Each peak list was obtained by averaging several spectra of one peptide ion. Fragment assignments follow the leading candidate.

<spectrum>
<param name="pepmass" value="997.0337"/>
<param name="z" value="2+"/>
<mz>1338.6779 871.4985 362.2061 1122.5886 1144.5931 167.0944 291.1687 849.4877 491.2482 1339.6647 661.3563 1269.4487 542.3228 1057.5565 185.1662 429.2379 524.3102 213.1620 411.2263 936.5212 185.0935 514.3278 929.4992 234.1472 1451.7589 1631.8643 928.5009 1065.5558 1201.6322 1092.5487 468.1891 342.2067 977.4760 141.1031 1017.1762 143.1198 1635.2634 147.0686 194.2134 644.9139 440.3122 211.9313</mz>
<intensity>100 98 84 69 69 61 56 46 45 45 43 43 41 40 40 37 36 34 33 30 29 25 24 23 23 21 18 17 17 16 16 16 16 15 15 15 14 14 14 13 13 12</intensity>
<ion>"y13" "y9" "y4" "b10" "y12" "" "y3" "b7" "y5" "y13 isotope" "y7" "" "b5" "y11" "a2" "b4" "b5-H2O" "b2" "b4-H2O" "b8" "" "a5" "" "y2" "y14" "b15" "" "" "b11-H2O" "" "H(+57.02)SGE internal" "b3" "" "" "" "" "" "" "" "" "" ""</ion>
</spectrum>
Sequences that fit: {"VIESLIH(+57.02)SGEPLGLEAGSK": 0.99}
Modifications: carbamidomethylation on H7
Molecular formula: C87H145N23O30
Calculated mass: 1992.0528 Da
Bonds covered: 13 of 18
Taxon: Escherichia coli
Order taken from the database: V1-I2, G9-E10, P11-L12, G13-L14, S18-K19

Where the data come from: Sample: Escherichia coli. MS/MS fragmentation: HCD.